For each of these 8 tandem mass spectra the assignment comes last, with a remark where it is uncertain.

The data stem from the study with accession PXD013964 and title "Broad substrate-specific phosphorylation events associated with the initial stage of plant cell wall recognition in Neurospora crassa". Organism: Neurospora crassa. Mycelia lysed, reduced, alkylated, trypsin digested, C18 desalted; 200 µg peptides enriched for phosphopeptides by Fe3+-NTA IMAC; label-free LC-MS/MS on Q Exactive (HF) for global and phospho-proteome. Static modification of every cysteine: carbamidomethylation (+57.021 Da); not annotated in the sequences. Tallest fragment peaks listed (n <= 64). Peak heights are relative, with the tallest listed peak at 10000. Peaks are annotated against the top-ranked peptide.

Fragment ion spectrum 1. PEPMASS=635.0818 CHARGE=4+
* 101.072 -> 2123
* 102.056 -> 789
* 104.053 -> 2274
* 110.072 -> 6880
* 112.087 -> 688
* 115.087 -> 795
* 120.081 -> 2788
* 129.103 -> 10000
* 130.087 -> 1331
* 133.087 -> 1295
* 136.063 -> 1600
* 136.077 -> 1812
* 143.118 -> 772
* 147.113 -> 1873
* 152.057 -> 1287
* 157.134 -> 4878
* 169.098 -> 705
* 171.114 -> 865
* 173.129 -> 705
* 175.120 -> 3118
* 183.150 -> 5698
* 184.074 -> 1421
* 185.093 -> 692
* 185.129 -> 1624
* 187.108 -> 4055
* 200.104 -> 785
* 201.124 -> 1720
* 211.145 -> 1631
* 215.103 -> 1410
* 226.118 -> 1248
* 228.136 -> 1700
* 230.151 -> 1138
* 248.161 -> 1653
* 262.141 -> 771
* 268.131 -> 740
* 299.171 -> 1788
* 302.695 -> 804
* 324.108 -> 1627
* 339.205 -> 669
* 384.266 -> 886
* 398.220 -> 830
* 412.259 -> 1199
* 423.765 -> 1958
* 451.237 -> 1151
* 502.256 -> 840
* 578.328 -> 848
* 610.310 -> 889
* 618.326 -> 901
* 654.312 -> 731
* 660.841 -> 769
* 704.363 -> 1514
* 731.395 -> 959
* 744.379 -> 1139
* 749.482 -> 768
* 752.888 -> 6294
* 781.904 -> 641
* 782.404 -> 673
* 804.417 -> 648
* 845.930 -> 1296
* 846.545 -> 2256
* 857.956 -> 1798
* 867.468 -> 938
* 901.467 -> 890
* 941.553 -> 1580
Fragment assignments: -
Top hit: unassigned

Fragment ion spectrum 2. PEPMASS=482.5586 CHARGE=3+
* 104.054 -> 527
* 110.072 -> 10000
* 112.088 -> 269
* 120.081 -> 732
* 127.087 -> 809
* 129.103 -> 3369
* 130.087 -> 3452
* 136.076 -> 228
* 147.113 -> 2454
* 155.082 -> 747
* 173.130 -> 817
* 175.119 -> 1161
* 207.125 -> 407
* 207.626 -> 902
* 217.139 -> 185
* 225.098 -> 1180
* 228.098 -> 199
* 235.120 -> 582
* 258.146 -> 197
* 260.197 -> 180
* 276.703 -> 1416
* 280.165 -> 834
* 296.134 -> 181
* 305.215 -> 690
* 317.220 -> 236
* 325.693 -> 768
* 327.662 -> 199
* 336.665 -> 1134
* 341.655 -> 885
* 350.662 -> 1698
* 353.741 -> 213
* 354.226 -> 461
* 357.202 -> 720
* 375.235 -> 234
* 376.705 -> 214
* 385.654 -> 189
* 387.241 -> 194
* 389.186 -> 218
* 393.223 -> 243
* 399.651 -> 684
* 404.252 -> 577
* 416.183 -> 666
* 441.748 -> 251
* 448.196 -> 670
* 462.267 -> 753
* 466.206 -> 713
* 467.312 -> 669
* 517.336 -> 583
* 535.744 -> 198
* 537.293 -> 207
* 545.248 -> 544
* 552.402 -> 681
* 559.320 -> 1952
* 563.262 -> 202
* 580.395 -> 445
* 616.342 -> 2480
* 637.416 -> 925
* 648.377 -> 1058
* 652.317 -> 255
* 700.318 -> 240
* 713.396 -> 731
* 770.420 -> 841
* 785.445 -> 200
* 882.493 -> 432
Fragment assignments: M immonium (104.054), H immonium (110.072), y1-H2O (129.103), y1-NH3 (130.087), y1 (147.113), internal PH-CO (207.125), b2 (225.098), internal PH (235.120), internal LSG (258.146), y2 (260.197), b3 (296.134), y3 (317.220), b7-H3PO4 2+ (350.662), internal MLSG (389.186), y7 2+ (393.223), b7 2+ (399.651), y4 (404.252), b8-H3PO4 2+ (416.183), y8 2+ (441.748), b5-H3PO4 (466.206), y5 (517.336), b6-H3PO4 (563.262), y6 (648.377), b7-H3PO4 (700.318), y7 (785.445), y8 (882.493)
Top hit: HSAST[Phospho]PHMLSGLK, 0.50 / HSAS[Phospho]TPHMLSGLK, 0.45

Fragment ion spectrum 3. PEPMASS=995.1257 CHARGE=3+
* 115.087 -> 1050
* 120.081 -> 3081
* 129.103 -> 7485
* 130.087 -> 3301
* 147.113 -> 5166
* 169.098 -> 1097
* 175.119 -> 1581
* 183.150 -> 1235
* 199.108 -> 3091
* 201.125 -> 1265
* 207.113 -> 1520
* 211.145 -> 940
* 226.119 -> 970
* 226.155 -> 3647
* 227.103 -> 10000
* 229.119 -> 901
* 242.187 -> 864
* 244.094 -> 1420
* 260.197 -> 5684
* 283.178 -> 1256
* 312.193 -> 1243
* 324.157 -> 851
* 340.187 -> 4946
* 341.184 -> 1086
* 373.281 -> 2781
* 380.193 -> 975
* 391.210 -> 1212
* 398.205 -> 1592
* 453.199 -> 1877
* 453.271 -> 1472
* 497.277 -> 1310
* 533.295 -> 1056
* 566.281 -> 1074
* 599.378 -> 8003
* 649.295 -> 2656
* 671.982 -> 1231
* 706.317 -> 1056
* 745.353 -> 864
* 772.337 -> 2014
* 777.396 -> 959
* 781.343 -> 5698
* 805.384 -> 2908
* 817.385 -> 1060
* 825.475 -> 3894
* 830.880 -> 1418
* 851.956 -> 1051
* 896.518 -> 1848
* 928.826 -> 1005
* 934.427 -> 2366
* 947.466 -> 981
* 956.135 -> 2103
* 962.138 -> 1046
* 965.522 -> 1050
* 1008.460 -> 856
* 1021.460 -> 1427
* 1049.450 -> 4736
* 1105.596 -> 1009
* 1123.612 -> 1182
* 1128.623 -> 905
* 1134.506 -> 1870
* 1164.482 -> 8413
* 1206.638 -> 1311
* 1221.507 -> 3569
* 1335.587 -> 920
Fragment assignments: -
Top hit: no reliable match

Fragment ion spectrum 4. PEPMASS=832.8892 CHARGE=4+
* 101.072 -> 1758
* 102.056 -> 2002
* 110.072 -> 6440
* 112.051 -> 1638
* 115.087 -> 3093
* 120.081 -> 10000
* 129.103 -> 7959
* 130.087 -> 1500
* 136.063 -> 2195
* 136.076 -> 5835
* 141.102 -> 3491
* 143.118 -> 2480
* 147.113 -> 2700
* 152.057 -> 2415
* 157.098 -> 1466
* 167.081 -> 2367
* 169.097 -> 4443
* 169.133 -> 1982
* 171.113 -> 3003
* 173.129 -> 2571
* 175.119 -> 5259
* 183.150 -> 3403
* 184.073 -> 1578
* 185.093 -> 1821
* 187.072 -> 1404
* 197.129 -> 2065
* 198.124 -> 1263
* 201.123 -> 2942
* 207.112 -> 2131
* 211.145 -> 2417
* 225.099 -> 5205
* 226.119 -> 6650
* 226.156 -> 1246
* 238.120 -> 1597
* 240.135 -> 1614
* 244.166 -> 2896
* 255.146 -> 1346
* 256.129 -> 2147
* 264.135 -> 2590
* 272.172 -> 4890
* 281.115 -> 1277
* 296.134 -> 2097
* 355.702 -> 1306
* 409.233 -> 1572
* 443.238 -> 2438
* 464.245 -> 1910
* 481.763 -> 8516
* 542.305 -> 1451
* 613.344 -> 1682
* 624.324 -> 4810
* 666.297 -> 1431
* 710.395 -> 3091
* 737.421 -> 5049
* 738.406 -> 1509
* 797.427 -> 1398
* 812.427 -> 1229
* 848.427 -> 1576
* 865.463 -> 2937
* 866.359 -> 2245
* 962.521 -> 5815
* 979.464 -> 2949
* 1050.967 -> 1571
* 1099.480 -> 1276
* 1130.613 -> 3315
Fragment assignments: -
Top hit: unknown

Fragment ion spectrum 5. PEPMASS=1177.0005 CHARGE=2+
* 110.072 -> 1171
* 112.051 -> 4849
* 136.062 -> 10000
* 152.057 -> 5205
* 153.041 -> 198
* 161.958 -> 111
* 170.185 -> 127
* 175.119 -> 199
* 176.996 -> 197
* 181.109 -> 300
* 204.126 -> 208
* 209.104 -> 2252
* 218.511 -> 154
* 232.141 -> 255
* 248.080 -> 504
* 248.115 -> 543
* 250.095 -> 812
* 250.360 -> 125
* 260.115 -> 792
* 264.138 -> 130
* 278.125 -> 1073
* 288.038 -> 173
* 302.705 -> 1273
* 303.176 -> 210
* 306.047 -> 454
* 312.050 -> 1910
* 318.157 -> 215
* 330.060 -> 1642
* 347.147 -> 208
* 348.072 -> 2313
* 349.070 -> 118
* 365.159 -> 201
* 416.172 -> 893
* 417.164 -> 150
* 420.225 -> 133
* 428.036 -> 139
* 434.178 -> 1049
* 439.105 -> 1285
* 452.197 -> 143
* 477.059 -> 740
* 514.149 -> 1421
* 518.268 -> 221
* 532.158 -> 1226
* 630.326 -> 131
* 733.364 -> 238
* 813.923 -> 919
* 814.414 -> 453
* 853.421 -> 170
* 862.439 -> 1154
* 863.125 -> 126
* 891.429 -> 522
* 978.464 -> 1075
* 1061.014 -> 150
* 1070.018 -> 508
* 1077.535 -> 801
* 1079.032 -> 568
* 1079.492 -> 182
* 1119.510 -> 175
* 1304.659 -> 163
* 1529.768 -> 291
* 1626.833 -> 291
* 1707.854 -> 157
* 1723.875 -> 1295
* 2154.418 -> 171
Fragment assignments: H immonium (110.072), y1 (175.119), a2 (181.109), b2 (209.104), y2 (232.141), b3-H3PO4 (278.125), y3 (303.176), b4-H3PO4 (365.159), internal PPPQ (420.225), y5 (518.268), b5-H3PO4 (532.158), y7 (733.364), y16 2+ (813.923), y16 2+ M+1 (814.414), y17 2+ (862.439), y9 (891.429), y10 (978.464), y11 (1077.535), y13 (1304.659), y15 (1529.768), y16 (1626.833), y17 (1723.875)
Top hit: HAS[Phospho]SS[Phospho]PPPQQVVSGTSQSQAGR, 0.65 / HASS[Phospho]S[Phospho]PPPQQVVSGTSQSQAGR, 0.30

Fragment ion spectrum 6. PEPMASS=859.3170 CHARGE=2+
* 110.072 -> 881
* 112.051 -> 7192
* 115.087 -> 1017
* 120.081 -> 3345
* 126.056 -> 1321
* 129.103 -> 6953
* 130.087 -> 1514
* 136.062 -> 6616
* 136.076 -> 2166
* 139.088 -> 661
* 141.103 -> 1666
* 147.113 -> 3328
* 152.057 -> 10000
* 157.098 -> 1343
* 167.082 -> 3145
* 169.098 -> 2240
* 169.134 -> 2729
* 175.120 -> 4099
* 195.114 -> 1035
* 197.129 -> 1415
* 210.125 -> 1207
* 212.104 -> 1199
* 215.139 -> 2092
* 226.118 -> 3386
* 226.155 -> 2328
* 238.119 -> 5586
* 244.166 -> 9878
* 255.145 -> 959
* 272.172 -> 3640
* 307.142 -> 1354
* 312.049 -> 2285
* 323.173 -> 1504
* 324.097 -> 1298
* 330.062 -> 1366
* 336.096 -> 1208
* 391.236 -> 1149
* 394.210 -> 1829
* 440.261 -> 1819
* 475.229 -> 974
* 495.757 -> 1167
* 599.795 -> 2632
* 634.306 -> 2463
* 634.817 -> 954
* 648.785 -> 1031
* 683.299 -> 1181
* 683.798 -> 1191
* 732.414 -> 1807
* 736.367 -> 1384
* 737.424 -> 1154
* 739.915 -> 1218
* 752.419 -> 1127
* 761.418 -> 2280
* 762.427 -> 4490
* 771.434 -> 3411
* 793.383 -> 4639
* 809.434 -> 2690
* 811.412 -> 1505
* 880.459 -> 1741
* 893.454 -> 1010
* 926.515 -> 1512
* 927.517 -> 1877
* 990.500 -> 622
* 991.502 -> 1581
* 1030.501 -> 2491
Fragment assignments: F immonium (120.081), a2 (129.103), y1-NH3 (130.087), b2-H2O (139.088), y1 (147.113), b2 (157.098), b3-H3PO4 (226.118), y2-H2O (226.155), y2 (244.166), b4-H3PO4 (323.173), b3 (324.097), internal S[Phospho]PA (336.096), y3 (391.236), b5-H3PO4 (394.210), y13-H3PO4 2+ (648.785), y7 (736.367), y8 (793.383)
Top hit: GVS[Phospho]PAS[Phospho]S[Phospho]VGGSNSFPK, 0.99
Modifications: phosphorylation on S3, phosphorylation on S6 and phosphorylation on S7; Calculated monoisotopic mass: 1716.6199 Da

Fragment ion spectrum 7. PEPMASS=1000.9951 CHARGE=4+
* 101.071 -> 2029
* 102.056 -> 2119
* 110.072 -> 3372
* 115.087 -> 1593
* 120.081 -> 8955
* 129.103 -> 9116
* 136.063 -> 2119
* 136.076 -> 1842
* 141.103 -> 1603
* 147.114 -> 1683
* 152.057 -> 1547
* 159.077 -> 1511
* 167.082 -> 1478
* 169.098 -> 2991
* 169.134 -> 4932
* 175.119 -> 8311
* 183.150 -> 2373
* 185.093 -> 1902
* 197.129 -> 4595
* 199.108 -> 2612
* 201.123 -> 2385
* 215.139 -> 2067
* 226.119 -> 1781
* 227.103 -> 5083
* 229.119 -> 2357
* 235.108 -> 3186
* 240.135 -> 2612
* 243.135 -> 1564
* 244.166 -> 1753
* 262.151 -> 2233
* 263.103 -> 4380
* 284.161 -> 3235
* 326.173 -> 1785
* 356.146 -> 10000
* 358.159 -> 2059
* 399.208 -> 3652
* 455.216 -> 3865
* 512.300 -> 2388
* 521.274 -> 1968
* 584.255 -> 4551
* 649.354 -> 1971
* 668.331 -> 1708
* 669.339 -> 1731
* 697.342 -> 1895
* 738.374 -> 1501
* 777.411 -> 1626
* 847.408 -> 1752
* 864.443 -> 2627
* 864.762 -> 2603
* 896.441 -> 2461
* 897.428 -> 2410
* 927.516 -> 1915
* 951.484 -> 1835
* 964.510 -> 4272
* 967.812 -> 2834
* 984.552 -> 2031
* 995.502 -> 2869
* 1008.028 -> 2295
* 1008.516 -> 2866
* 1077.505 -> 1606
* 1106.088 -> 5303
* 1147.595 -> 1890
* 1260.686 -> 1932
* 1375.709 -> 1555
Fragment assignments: -
Top hit: unidentified

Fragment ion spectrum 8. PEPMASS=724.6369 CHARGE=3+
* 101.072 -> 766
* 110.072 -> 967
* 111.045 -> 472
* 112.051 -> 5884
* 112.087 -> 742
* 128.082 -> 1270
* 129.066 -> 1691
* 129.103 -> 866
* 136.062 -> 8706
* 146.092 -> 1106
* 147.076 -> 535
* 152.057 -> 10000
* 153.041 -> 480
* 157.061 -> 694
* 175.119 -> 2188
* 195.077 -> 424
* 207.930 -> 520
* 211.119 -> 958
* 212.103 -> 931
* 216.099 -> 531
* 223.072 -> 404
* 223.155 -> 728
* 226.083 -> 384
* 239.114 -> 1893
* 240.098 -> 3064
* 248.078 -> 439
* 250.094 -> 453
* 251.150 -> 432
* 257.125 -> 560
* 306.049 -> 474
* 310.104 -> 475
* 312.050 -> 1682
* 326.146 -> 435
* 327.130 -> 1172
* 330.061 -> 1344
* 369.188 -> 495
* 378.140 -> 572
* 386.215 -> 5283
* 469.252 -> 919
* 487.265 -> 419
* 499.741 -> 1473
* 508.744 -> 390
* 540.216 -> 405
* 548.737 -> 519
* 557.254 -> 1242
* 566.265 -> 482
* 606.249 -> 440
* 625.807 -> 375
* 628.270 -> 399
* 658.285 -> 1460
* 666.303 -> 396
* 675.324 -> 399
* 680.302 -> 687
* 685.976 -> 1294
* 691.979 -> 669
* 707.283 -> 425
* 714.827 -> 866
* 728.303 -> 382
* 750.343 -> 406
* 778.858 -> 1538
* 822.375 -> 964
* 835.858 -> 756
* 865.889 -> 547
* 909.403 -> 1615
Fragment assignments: a1 (101.072), R-NH3 immonium (112.087), y1 (175.119), internal SGA (216.099), b2-H2O (239.114), b2-NH3 (240.098), b2 (257.125), b3-H2O (326.146), b3-NH3 (327.130), y3-NH3 (369.188), y3 (386.215), y4-H2O (469.252), y4 (487.265), y9-H3PO4 2+ (499.741), y9-NH3 2+ (540.216), y9 2+ (548.737), y10-H3PO4 2+ (557.254), y10 2+ (606.249), b7-H2O (628.270), y12-H3PO4 2+ (658.285), precursor-H3PO4 3+ (691.979), y12 2+ (707.283), y13-H3PO4 2+ (714.827), y14-H3PO4 2+ (750.343), y15-H3PO4 2+ (778.858), y16-H3PO4 2+ (822.375), y17-H3PO4 2+ (865.889), y18-H3PO4 2+ (909.403)
Top hit: QQSSSGAISDDNS[Phospho]GRDTPNR, 0.50 / QQSSSGAISDDNSGRDT[Phospho]PNR, 0.50